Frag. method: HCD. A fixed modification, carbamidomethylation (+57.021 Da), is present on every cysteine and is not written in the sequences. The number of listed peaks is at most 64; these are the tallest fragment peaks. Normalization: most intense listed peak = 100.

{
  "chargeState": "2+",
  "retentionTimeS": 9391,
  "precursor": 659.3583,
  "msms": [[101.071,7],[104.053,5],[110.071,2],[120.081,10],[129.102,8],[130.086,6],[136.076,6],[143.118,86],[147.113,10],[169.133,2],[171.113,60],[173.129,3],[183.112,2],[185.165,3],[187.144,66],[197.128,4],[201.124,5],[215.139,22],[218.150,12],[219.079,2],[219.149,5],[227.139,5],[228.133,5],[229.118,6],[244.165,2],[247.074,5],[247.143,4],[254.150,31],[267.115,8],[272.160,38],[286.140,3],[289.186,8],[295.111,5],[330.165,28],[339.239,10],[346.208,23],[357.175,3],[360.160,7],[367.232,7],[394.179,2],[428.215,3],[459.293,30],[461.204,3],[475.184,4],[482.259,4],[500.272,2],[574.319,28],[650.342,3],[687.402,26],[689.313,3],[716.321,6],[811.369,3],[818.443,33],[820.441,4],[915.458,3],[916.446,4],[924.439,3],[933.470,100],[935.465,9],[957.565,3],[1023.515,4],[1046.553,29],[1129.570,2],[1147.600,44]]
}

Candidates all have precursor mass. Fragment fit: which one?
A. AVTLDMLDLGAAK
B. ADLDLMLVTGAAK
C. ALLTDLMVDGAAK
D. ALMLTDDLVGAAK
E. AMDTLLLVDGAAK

A

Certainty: 0.99
Fragment annotation: 147.113: y1; 218.150: y2; 289.186: y3; 346.208: y4; 459.293: y5; 574.319: y6; 687.402: y7; 818.443: y8; 933.470: y9; 1046.553: y10; 1147.600: y11; 171.113: b2; 272.160: b3; 500.272: b5; 129.102: y1-H2O; 130.086: y1-NH3; 201.124: y2-NH3; 915.458: y9-H2O; 916.446: y9-NH3; 254.150: b3-H2O; 367.232: b4-H2O; 482.259: b5-H2O; 143.118: a2; 244.165: a3; 187.144: int(TL-CO); 197.128: int(TL-H2O); 215.139: int(TL); 219.079: int(DM-CO); 229.118: int(LD); 247.074: int(DM); 286.140: int(DLG); 330.165: int(TLD); 357.175: int(DLGA); 360.160: int(LDM); 461.204: int(TLDM); 475.184: int(DMLD); 104.053: imm. M